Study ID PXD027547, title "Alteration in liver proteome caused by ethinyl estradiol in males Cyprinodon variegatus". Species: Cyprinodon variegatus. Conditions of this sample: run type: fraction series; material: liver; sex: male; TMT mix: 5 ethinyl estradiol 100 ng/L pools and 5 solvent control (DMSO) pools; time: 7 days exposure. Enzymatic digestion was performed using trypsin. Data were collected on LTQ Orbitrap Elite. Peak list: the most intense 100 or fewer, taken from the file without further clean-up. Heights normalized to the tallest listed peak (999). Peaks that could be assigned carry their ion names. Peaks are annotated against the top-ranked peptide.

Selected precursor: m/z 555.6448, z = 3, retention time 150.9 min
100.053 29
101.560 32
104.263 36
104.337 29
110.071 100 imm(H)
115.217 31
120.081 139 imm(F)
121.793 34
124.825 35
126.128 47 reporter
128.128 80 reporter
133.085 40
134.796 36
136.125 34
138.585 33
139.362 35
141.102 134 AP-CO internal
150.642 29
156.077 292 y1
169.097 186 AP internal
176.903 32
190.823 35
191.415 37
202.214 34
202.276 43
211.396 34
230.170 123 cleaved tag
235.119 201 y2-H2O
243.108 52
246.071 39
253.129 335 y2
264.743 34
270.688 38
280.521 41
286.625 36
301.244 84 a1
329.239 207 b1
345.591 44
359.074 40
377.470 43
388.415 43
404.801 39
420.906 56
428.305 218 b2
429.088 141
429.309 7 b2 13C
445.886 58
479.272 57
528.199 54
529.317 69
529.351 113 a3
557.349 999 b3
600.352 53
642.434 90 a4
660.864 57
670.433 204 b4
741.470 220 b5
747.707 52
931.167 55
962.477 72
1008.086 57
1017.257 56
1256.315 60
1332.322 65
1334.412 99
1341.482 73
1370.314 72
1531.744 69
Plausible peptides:
1. (tmt)-VVEIAPAFQLDPH | very high
Calculated monoisotopic mass: 1663.9136 Da | Mass error: -0.6 ppm | Explained intensity: 61% | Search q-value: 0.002 | Measured neutral mass: 1663.913 Da